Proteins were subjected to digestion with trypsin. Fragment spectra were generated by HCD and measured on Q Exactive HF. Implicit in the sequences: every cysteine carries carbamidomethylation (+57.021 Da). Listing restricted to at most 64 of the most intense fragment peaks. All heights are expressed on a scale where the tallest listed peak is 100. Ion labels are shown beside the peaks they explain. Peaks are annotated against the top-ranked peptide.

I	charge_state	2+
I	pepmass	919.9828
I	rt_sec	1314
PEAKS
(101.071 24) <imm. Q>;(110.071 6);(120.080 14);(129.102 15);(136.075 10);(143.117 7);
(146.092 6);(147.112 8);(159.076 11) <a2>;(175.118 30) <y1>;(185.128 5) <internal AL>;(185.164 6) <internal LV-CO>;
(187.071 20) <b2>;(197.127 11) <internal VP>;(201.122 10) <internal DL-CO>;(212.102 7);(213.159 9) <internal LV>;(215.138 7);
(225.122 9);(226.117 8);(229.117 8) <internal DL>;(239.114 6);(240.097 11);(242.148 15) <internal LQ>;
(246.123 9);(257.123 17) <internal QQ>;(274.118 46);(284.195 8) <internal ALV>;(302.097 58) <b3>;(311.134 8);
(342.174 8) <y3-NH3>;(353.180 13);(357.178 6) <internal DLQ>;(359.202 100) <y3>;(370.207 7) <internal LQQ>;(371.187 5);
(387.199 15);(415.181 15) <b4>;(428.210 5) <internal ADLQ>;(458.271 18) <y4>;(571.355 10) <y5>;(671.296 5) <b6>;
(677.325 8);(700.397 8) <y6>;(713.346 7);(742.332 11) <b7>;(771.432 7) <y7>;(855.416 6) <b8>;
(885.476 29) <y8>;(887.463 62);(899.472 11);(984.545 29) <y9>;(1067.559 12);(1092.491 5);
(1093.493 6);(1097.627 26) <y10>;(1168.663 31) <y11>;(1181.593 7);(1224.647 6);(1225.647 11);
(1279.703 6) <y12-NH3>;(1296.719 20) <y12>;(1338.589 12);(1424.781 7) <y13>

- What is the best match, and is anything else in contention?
  DADLQQALVNAELVPSR [99%]

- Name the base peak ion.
  The peak at m/z 359.202 comes from y3, that is, the last 3 residues (PSR), charge 1+.

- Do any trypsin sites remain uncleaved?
  None.

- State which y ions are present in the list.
  y1, y3, y4, y5, y6, y7, y8, y9, y10, y11, y12 and y13.